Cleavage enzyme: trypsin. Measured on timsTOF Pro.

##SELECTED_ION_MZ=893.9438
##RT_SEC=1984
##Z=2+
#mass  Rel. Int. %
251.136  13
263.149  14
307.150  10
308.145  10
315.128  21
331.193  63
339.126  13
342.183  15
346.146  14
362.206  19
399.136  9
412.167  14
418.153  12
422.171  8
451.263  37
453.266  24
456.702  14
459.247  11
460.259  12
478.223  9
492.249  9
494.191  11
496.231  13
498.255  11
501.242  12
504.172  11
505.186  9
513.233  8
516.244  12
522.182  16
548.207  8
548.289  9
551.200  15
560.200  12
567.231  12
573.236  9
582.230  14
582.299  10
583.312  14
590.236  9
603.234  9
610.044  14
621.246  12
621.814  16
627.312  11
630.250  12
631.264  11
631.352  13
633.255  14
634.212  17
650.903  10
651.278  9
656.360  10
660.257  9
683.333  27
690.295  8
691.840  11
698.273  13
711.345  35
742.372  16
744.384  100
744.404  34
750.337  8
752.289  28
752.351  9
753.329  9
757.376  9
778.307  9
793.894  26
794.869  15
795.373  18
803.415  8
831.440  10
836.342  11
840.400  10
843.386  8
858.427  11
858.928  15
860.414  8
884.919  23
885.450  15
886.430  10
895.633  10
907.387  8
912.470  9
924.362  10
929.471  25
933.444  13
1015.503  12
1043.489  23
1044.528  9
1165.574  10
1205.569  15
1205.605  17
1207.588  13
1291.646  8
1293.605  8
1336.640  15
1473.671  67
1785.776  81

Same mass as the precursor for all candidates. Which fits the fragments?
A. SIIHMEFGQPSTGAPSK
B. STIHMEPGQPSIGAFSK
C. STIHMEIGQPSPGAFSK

A. How many b and y ions match? 13 for A, 0 for B and 0 for C.

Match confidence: high
What each peak is:
331.19 y3
451.26 b4
459.25 y5
582.30 b5
711.35 b6
744.38 y8
793.89 y15++
840.40 b7-H2O
858.43 b7
884.92 p-H2O++
929.47 y10
1015.50 a9
1043.49 b9
1205.57 y12
1336.64 y13
1473.67 y14
Apparently also in the isolation window: YGDADVMVAGGAEAAVC(cam)K (2+), giving b5 522.18, b6 621.25, b7 752.29, y10 933.44